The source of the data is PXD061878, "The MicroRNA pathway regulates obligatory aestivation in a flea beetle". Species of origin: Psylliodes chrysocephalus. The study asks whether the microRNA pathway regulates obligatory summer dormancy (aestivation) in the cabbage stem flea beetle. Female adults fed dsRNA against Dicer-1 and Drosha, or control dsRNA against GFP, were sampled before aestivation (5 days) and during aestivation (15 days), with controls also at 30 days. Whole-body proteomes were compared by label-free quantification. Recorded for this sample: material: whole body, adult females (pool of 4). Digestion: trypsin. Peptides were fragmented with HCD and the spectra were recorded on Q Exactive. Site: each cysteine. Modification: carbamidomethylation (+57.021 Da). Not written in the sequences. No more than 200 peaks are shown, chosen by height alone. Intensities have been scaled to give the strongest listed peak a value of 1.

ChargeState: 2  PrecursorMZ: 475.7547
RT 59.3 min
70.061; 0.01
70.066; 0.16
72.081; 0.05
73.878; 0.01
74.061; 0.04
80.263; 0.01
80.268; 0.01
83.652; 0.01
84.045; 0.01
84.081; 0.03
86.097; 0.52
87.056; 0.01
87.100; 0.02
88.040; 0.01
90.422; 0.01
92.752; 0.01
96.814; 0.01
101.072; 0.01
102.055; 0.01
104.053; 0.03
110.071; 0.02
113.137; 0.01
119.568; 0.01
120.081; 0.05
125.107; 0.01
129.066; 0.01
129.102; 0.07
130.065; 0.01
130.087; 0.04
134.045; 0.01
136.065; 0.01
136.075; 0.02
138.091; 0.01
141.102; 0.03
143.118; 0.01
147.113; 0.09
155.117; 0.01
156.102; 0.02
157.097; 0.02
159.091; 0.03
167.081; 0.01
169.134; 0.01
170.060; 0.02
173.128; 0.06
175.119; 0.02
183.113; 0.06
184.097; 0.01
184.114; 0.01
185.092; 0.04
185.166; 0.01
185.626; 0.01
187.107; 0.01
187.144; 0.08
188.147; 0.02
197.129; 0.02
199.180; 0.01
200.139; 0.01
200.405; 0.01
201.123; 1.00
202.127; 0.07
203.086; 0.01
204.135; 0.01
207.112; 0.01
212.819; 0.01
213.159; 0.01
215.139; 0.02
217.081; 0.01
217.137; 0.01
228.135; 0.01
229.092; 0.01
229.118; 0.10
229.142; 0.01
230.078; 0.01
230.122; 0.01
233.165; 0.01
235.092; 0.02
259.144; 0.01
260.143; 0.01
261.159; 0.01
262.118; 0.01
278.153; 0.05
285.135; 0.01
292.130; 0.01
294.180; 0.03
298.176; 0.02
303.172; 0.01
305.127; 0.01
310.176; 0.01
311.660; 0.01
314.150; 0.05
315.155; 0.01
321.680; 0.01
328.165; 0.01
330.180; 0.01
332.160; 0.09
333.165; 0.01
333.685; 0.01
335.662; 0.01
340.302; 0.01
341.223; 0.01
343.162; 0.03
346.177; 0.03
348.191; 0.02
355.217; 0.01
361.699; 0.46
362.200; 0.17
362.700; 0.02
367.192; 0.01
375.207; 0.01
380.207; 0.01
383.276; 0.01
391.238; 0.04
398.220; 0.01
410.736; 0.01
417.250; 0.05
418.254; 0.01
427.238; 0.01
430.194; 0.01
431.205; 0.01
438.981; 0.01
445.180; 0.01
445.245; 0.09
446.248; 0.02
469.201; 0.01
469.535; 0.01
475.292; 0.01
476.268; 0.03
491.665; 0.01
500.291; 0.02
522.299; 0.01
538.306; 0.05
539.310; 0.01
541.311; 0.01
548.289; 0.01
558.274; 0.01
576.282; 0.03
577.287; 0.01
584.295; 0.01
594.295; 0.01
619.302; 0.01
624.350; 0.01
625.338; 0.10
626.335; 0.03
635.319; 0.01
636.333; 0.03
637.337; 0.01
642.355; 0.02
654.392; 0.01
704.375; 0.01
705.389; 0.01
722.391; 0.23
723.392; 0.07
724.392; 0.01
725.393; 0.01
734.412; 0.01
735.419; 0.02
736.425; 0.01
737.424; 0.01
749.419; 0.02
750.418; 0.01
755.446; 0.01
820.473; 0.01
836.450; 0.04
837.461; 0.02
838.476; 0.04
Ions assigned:
147.113 → y1 +K
278.153 → y2 +M
391.238 → y3 +L
538.306 → y4 +F
625.338 → y5 +S
722.391 → y6 +P
361.699 → y6^2+
229.118 → b2 +DL
129.102 → y1-H2O
130.087 → y1-NH3
260.143 → y2-H2O
704.375 → y6-H2O
88.040 → a1
201.123 → a2
298.176 → a3
157.097 → internal-PS-CO
167.081 → internal-PS-H2O
185.092 → internal-PS
233.165 → internal-FL-CO
261.159 → internal-FL
314.150 → internal-PSF-H2O
330.180 → internal-SFL-H2O
332.160 → internal-PSF
348.191 → internal-SFL
445.245 → internal-LPSF
576.282 → internal-PSFLM
70.066 → imm P
84.081 → imm K-NH3
86.097 → imm L/I
104.053 → imm M
120.081 → imm F
87.100 → imm L/I isotope
202.127 → a2 isotope
230.122 → b2 isotope
315.155 → internal-PSF-H2O isotope
333.165 → internal-PSF isotope
362.200 → y6^2+ isotope
362.700 → y6^2+ 2nd isotope
446.248 → internal-LPSF isotope
539.310 → y4 isotope
577.287 → internal-PSFLM isotope
723.392 → y6 isotope
724.392 → y6 2nd isotope
725.393 → y6 3rd isotope
Top hit: DLPSFLMK (confidence 99%)
Modifications: none | Matched intensity: 73% | Cleavages seen: 6 of 7 | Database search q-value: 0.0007 | From protein: Uncharacterized protein (PSYICH_LOCUS2959, A0A9P0G473) | Residues: 115-122 | Organism: Psylliodes chrysocephalus | Observed mass: 949.495 Da